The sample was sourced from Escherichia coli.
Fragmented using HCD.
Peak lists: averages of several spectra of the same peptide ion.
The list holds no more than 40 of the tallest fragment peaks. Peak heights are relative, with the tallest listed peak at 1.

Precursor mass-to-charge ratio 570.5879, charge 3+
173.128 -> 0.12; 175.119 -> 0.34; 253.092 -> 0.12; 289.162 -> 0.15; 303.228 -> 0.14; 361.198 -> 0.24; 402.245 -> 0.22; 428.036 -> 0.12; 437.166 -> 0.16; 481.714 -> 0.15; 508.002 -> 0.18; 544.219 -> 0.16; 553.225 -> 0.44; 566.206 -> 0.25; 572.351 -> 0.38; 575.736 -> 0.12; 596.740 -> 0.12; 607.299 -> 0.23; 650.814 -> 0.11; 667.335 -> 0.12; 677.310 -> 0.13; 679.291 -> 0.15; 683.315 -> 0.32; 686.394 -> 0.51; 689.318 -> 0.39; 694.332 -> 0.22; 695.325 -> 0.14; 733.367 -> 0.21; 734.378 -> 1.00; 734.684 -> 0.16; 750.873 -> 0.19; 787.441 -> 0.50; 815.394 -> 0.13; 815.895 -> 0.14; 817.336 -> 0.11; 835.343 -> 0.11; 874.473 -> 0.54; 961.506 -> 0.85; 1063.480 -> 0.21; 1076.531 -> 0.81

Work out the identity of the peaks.
- 175.119: y1+ +R
- 289.162: y2+ +N
- 402.245: y3+ +I
- 572.351: y5+ +GL
- 686.394: y6+ +N
- 787.441: y7+ +T
- 874.473: y8+ +S
- 961.506: y9+ +S
- 1076.531: y10+ +D
- 607.299: y11++ +H
- 650.814: y12++ +S
- 253.092: int HD

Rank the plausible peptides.
EIS[Phospho]SHDSSTNGLINR
Chance of being right: 90%
Alternatives: EISS[Phospho]HDSSTNGLINR (prob. 5%)
The doubt is over which residue is modified.

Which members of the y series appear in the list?
y1, y2, y3, y5, y6, y7, y8, y9, y10, y11 and y12.

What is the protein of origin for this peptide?
Glucose-6-phosphate isomerase (pgi, P0A6T1), residues 529 to 543.